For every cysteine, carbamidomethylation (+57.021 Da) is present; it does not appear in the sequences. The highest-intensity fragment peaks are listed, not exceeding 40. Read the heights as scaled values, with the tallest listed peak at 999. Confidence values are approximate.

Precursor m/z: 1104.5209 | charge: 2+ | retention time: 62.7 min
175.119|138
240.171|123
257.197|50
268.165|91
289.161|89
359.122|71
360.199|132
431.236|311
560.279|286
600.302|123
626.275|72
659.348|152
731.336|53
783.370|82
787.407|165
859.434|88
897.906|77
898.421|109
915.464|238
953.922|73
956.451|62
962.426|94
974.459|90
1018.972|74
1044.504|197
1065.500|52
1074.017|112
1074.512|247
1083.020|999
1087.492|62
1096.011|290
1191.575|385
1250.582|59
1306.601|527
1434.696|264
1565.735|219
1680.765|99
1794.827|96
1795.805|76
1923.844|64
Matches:
1. (+43.01)-KLENDMKDFEQQVEAANR, highly likely
Mods: carbamylation on the N-terminus
Chemical formula: C91H146N28O34S
Calculated mass: 2207.0277 Da
Mass error: -0.2 ppm
Explained intensity: 64%
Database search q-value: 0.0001
Protein's organism: Dreissena polymorpha
Order not shown by the fragments: none
Peak labels:
175.119	y1
257.197	a2
268.165	b2-NH3
289.161	y2
359.122	internal-END
360.199	y3
431.236	y4
560.279	y5
626.275	b5-NH3
659.348	y6
783.370	y13^2
787.407	y7
897.906	y15^2
915.464	y8
953.922	y16-NH3^2
962.426	y16^2
1018.972	y17^2
1044.504	y9
1096.011	parent-NH3^2
1191.575	y10
1306.601	y11
1434.696	y12
1565.735	y13
1680.765	y14
1923.844	y16

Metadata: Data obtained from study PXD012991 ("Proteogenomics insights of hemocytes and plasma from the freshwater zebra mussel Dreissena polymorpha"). Species of origin: Dreissena polymorpha. The protein sample was treated with trypsin for digestion. Data were collected on Q Exactive.